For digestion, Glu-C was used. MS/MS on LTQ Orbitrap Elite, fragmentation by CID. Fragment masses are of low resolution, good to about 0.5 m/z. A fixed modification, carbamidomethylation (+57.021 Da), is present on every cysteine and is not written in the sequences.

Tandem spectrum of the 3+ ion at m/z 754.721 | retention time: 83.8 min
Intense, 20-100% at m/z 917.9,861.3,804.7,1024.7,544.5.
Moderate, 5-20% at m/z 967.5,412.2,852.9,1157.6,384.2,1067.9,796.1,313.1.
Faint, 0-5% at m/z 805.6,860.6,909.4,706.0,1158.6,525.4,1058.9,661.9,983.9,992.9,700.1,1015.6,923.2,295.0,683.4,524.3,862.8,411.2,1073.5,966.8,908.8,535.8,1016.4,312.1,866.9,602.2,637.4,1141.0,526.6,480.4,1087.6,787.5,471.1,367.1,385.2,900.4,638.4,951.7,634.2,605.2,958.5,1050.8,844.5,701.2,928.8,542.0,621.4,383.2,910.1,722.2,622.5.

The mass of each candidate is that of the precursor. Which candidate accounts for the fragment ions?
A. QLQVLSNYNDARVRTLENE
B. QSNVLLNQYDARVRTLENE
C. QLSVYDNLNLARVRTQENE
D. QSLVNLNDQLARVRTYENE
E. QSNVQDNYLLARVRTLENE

Candidate B.

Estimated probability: 99%
Peak assignments:
860.6	y_7
544.5	y_9^2+
804.7	y_13^2+
861.3	y_14^2+
917.9	y_15^2+
967.5	y_16^2+
852.9	y_14-NH3^2+
312.1	b_3-H2O
313.1	b_3-NH3
411.2	b_4-H2O
412.2	b_4-NH3
524.3	b_5-H2O
525.4	b_5-NH3
1157.6	b_10-H2O